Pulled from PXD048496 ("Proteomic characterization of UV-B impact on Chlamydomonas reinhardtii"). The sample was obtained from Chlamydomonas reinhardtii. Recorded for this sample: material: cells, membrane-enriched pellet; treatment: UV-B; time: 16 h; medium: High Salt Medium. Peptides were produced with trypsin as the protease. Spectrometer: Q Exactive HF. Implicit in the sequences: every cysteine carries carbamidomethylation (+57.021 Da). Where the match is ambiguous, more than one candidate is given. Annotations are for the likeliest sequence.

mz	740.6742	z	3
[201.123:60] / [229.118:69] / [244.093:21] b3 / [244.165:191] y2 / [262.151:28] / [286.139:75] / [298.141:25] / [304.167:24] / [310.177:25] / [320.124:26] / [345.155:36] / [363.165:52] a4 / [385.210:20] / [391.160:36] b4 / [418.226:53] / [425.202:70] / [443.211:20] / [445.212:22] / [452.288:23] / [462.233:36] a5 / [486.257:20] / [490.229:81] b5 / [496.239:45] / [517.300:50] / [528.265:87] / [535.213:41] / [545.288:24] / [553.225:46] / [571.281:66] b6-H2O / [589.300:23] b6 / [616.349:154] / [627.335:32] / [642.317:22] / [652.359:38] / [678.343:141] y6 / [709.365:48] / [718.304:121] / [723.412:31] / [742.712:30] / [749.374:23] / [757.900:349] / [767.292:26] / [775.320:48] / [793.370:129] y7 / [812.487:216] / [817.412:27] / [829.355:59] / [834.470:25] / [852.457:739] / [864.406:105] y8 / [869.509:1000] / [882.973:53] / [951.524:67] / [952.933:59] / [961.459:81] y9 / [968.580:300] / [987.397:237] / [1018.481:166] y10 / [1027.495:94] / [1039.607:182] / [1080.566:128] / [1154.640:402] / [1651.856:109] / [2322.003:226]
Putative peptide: ADGFVVQTGDPDGPADGYVDPK (0.90)
Explained intensity: 16%
Backbone bonds with an ion: 10 of 21
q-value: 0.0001
Source protein: peptidylprolyl isomerase (CHLRE_03g189800v5, A8IRU6)
Location: 272-293
Neutral mass: 2219.001 Da
Order not shown by the fragments: A1-G3, Q7-D12, G17-D20, P21-K22
Looks chimeric with: EVVDAVGPVVVEAAK, charge 2, m/z 741.41; its peaks: b2 229.118, y4 418.226, b4 443.211, y5 517.300, y8 812.487, y9 869.509, y10 968.580, y11 1039.607, y12 1154.640